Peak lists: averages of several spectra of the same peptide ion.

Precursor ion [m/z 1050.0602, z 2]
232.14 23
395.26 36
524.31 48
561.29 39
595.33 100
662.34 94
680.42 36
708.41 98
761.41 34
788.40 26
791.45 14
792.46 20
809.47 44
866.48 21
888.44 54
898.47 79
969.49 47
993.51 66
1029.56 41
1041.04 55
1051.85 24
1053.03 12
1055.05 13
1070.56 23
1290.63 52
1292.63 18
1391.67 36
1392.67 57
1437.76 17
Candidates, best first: {"IPLAEALTGYTAHVTTLDGR": "near certain, 99%"}
PTMs: none | Monoisotopic mass: 2098.1059 Da | Explained intensity: 93%
Fragment ions: y2 232.14, b4 395.26, b5 524.31, y5 561.29, b6 595.33, y6 662.34, a7 680.42, b7 708.41, y7 761.41, y15^2 788.40, b8-H2O 791.45, b8 809.47, b9 866.48, y17^2 888.44, y8 898.47, y9 969.49, y19^2 993.51, b10 1029.56, parent-H2O^2 1041.04, y10 1070.56, y12 1290.63, y13 1391.67, y13 M+1 1392.67, b14 1437.76

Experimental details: The sample derives from Zea mays. Method used for fragmentation: CID.